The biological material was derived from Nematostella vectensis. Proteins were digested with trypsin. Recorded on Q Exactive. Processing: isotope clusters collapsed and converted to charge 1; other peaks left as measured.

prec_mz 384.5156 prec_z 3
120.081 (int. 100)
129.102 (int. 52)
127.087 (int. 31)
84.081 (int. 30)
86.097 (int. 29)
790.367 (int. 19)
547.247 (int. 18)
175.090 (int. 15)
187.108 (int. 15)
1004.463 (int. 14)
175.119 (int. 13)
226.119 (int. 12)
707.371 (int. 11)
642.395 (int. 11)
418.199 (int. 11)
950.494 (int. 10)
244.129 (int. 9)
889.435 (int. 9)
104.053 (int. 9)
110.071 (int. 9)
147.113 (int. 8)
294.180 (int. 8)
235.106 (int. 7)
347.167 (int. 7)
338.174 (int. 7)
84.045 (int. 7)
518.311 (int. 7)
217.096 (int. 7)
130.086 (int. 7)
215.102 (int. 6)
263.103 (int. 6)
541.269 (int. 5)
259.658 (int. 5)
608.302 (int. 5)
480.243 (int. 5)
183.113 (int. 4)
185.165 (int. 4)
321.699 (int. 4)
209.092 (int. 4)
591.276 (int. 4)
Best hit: FDVDKEAGDR, probability 0.99
Chemical formula: C48H74N14O19 | Theoretical neutral mass: 1150.5255 Da | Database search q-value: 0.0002 | From protein: Glycogen [starch] synthase (NEMVEDRAFT_v1g164483, A7RZD4) | Location: 217-226 | Observed mass: 1150.525 Da
Fragment ions: immonium E-H2O (84.05), immonium K-NH3 (84.08), immonium F (120.08), y1 (175.12), a2 (235.11), b2 (263.10), y6++ (338.17), y3 (347.17), y5 (547.25), y7 (790.37), y8 (889.44), y9 (1004.46)